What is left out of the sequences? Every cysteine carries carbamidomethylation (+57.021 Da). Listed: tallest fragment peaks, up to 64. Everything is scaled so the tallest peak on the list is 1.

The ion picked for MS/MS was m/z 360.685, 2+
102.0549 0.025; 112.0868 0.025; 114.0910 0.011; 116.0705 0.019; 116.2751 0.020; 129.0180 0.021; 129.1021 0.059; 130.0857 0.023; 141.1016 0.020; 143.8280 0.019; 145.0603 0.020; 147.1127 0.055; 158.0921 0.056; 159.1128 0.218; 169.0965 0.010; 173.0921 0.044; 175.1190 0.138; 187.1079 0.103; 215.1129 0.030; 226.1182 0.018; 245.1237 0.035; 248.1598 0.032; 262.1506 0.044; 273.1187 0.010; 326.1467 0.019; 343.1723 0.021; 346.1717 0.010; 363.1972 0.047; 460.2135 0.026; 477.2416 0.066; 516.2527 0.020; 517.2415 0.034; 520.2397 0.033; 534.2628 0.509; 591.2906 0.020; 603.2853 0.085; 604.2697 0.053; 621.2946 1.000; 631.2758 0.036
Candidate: VSGNTSR
ID confidence: firm, 99%
Theoretical neutral mass: 719.3562 Da | Intensity explained: 83% | Bonds covered: 6 of 6 | Organism: Homo sapiens
What each peak is: 112.0868 (imm(R-17)) | 145.0603 (int SG) | 158.0921 (y1-17) | 159.1128 (a2) | 169.0965 (b2-18) | 175.1190 (y1) | 187.1079 (b2) | 226.1182 (b3-18) | 245.1237 (y2-17) | 262.1506 (y2) | 273.1187 (int GNT) | 346.1717 (y3-17) | 363.1972 (y3) | 460.2135 (y4-17) | 477.2416 (y4) | 516.2527 (y5-18) | 517.2415 (y5-17) | 534.2628 (y5) | 603.2853 (y6-18) | 604.2697 (y6-17) | 621.2946 (y6)

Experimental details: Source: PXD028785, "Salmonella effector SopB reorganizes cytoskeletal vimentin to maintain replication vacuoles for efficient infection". Species: Homo sapiens. Recorded for this sample: material: cell lysate; extract: anti-vimentin immunoprecipitation. The digesting enzyme was trypsin. Which instrument and fragmentation? Q Exactive HF and HCD.